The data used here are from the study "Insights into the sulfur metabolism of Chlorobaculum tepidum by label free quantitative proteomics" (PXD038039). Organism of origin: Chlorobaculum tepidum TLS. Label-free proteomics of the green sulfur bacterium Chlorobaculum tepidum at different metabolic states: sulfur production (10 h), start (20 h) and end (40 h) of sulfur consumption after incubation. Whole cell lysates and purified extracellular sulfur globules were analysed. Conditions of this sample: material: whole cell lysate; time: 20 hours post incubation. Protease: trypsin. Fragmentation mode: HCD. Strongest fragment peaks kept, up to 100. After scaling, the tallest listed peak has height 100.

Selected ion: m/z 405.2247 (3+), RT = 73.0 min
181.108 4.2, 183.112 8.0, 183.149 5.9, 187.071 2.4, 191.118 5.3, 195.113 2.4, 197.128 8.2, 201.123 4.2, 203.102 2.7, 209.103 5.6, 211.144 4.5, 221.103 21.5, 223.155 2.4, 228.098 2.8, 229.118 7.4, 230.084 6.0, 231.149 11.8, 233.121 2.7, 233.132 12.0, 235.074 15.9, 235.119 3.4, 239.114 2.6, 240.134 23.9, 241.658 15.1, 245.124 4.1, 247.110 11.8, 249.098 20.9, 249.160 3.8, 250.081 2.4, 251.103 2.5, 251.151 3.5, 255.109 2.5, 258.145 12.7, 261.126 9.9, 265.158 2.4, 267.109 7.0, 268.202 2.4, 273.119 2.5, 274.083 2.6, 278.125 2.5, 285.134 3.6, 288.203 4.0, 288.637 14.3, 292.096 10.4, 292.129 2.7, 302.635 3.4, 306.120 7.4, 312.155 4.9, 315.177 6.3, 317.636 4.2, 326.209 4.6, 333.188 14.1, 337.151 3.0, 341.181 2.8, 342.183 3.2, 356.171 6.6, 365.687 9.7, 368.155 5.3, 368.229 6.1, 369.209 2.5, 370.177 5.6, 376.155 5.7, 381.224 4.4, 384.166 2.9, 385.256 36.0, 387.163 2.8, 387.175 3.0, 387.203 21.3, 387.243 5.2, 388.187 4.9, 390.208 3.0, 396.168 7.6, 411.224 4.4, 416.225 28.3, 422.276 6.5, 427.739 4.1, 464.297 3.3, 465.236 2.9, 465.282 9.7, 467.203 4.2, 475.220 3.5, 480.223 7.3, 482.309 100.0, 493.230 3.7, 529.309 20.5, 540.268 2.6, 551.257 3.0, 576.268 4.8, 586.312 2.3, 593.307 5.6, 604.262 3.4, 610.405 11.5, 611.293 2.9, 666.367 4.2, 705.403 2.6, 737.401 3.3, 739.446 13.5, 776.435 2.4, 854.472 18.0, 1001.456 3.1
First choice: VM(ox)LDEKPPIR - secure, 99%
Intensity explained: 35%
Backbone bonds with an ion: 7 of 9
Protein match: Phenylalanine--tRNA ligase alpha subunit (pheS, Q8KAM6)
Protein positions: 178-187
Organism: Chlorobaculum tepidum
Observed mass: 1212.652 Da
Order taken from the database: V1-M2, I9-R10
What each peak is:
183.112	b2-CH4SO+
241.658	y4++
247.110	b2+
288.203	y2+
342.183	b3-H2O+
368.229	y3-NH3+
376.155	M(ox)LD internal
385.256	y3+
411.224	b4-CH4SO+
427.739	y7++
464.297	y4-H2O+
465.282	y4-NH3+
475.220	b4+
482.309	y4+
540.268	b5-CH4SO+
576.268	a5+
604.262	b5+
610.405	y5+
739.446	y6+
854.472	y7+